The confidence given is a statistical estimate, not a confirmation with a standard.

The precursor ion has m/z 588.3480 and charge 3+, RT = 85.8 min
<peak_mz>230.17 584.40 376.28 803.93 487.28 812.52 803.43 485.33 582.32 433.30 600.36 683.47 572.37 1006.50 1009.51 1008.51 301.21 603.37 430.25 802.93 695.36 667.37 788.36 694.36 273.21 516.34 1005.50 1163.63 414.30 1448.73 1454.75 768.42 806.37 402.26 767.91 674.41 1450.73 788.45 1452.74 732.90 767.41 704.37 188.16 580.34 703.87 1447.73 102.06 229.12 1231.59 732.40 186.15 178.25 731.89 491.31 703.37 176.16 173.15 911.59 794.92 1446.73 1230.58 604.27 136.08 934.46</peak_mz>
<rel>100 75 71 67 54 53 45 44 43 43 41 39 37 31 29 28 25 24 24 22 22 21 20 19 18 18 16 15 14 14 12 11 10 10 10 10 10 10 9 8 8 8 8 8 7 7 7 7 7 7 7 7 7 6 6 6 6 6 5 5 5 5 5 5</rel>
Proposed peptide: (+229.16)-ALAVVEVNASM(+15.99)GK(+229.16)
Assignment confidence: confident
Modified residues: a TMT 6/10/11-plex tag on the N-terminus, oxidation on M11 and a TMT 6/10/11-plex tag on K13; Calculated monoisotopic mass: 1762.0065 Da; Error: +8.9 ppm; Share of listed intensity explained: 44%; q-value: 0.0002; From protein: L-serine dehydratase (Dhaf_3835, B8FS63); Location: 96-108
Explained peaks: y1 = 376.28 | y2 = 433.30 | y3 = 580.34 | y4 = 667.37 | b1 = 301.21 | b2 = 414.30 | b3 = 485.33 | b4 = 584.40 | b5 = 683.47 | b6 = 812.52 | b7 = 911.59 | y3-CH4SO = 516.34 | y4-CH4SO = 603.37 | y5-CH4SO = 674.41 | y6-CH4SO = 788.45 | a1 = 273.21 | imm(E) = 102.06 | cleaved tag = 230.17

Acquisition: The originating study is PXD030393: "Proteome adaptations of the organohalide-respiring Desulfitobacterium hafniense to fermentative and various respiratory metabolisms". The analysed material came from Desulfitobacterium hafniense DCB-2. Recorded for this sample: strain: DCB-2; material: cells; extract: OFF-Gel peptide fraction; fraction: 07. Proteins were cut into peptides with trypsin. MS/MS on Orbitrap Fusion Lumos, fragmentation by HCD.